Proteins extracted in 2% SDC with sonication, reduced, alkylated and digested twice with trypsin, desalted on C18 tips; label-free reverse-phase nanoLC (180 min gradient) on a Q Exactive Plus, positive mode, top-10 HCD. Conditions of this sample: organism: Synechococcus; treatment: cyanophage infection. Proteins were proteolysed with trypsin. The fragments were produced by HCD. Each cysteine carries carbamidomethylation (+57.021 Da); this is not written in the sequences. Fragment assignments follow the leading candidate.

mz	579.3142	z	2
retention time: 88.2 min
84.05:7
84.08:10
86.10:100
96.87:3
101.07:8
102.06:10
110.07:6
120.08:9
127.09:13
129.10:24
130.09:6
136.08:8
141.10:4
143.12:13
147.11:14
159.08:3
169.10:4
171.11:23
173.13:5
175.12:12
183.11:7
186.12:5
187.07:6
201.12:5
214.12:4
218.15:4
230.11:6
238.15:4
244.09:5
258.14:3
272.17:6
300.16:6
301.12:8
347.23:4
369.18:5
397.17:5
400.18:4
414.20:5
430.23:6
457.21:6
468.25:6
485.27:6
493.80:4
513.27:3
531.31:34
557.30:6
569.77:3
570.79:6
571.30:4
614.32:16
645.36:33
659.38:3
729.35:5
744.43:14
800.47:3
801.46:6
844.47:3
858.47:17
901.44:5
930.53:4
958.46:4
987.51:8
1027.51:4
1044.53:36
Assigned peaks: 84.08 K-NH3 immonium, 86.10 L/I immonium, 129.10 y1-H2O, 130.09 y1-NH3, 143.12 a2, 147.11 y1, 159.08 internal-GQ(deam)-CO, 171.11 b2, 173.13 internal-SI-CO, 183.11 internal-SI-H2O, 186.12 internal-NV-CO, 187.07 internal-GQ(deam), 201.12 internal-SI, 214.12 internal-NV, 244.09 internal-Q(deam)N, 300.16 b3, 301.12 internal-GQ(deam)N, 347.23 y3, 397.17 b4-NH3, 400.18 internal-GQ(deam)NV, 414.20 b4, 485.27 a5, 513.27 b5, 531.31 y5, 645.36 y6, 744.43 y7, 858.47 y8, 987.51 y9, 1027.51 y10-NH3, 1044.53 y10
Best match: IGQ(deam)NVNPSSIK (0.99)
Formula: C49H84N14O18
Monoisotopic mass: 1156.6088 Da
Precursor error: +4.4 ppm
Cleavages seen: 8 of 10
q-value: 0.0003
Measured neutral mass: 1156.614 Da